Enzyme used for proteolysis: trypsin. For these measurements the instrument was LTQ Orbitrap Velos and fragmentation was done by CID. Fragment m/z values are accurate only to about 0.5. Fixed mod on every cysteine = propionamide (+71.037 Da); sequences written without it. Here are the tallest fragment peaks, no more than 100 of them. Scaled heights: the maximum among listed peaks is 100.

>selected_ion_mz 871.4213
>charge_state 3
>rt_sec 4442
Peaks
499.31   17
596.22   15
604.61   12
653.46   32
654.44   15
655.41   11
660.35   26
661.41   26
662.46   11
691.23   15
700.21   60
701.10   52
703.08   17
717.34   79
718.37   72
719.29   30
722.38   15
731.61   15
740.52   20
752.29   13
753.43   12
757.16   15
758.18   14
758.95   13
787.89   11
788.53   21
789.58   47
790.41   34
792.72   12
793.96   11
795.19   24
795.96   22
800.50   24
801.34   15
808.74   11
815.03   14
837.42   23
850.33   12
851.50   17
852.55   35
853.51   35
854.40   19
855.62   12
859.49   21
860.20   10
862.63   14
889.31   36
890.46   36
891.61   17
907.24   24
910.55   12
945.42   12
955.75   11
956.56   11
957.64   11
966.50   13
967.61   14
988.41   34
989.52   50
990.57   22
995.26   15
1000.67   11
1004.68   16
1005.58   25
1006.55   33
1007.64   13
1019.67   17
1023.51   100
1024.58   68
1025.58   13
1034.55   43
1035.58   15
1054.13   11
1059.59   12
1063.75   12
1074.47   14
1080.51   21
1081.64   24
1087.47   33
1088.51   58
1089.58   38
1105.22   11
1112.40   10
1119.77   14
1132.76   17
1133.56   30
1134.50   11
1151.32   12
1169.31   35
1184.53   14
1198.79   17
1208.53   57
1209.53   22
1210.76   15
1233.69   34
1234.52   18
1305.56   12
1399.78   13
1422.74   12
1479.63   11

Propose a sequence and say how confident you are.
DKGWDVVAYVGDVGQGEDFSLVEK
Confidence: near certain

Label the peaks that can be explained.
722.38 is y6 | 837.42 is y7 | 966.50 is y8 | 1023.51 is y9 | 1208.53 is y11 | 1422.74 is y13 | 1479.63 is y14 | 740.52 is y14^2+ | 907.24 is y17^2+ | 1063.75 is y20^2+ | 800.50 is b7 | 1034.55 is b9 | 1305.56 is b12 | 653.46 is b12^2+ | 1019.67 is b19^2+ | 1119.77 is b21^2+ | 1169.31 is b22^2+ | 1233.69 is b23^2+ | 853.51 is b8-H2O | 703.08 is b13^2+ or y13-H2O^2+ | 731.61 is b14^2+ or y14-H2O^2+ | 1133.56 is b10 or y10-H2O | 801.34 is b7 M+1 | 854.40 is b8-H2O M+1 | 1024.58 is y9 M+1 | 1035.58 is b9 M+1 | 1209.53 is y11 M+1

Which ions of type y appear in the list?
y6, y7, y8, y9, y11, y13, y14, y17 and y20.

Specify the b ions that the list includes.
b7, b9, b12, b19, b21, b22 and b23.

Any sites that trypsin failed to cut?
Cleavage was missed after K2, for a total of 1.